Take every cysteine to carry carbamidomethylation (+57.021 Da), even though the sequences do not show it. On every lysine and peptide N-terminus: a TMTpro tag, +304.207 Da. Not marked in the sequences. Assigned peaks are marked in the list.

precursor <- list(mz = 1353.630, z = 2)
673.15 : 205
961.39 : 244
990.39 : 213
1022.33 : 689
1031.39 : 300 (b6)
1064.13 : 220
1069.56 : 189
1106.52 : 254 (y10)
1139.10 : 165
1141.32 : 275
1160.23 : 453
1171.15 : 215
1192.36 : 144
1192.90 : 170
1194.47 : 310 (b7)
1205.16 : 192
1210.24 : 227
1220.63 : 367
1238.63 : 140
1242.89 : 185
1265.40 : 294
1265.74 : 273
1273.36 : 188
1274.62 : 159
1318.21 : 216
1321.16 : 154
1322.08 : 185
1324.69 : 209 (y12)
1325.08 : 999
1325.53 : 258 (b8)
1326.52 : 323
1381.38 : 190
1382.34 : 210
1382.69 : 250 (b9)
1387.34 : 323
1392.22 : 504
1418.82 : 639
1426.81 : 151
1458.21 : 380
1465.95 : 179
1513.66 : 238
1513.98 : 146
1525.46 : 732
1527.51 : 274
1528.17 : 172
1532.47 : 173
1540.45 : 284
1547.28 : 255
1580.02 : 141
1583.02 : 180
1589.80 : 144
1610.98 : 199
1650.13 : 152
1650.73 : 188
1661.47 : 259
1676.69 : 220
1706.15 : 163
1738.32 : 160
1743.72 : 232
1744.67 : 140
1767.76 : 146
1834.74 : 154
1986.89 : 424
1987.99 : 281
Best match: DEGDFYYMGAFFGGSVQEVQR - 90%
Calculated monoisotopic mass: 2705.2393 Da | Share of listed intensity explained: 9% | Observed mass: 2705.245 Da

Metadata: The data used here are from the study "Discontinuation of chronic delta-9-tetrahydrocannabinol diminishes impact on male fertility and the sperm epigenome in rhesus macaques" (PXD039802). The origin of the sample is Macaca mulatta. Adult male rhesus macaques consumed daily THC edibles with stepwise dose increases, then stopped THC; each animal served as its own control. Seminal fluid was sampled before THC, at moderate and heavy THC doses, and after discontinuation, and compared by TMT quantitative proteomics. Conditions of this sample: run type: fraction series; material: seminal fluid; mixed conditions: pre-THC, moderate THC, heavy THC and post-discontinuation samples plus pooled reference. Enzymatic digestion was performed using trypsin. What were the spectra measured on? Orbitrap Fusion. Expect fragment mass errors of up to 0.5 m/z.